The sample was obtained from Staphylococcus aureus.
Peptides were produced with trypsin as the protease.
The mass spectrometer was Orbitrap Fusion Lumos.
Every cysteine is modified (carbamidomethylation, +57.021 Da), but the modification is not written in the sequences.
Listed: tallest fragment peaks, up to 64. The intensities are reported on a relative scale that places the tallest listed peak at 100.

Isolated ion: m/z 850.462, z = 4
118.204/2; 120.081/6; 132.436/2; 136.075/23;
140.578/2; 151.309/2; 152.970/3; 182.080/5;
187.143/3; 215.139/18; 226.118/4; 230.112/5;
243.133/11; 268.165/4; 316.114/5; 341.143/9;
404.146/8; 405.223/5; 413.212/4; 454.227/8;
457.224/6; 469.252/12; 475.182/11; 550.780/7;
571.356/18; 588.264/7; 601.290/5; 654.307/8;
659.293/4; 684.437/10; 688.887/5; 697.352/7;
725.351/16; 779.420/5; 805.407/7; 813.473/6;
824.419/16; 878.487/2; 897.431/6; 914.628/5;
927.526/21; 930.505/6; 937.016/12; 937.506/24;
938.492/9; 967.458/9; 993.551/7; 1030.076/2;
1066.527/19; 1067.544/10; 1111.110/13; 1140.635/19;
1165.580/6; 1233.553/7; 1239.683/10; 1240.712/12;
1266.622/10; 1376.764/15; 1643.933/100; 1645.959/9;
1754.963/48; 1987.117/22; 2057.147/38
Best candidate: LEPQDIAEAVLYALTQPK(+42.01)HVNVNEITVRPV (85%)
PTMs: acetylation on K18 | Elemental formula: C153H248N40O47 | Theoretical neutral mass: 3397.8246 Da | Backbone bonds with an ion: 15 of 29 | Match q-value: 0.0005 | Precursor neutral mass: 3397.819 Da
What each peak is:
  136.075 imm(Y)
  215.139 y2
  226.118 PQ internal
  230.112 TQ internal
  243.133 b2
  268.165 PK(+42.01) internal
  341.143 PQD internal
  405.223 PK(+42.01)H internal
  454.227 PQDI internal
  571.356 y5
  654.307 PQDIAE internal
  684.437 y6
  688.887 y12^2+
  813.473 y7
  927.526 y8
  937.016 y16^2+
  967.458 b9
  993.551 y17^2+
  1066.527 b10
  1140.635 y10
  1239.683 y11
  1376.764 y12
  1643.933 y14
  1754.963 y15-17
  2057.147 y18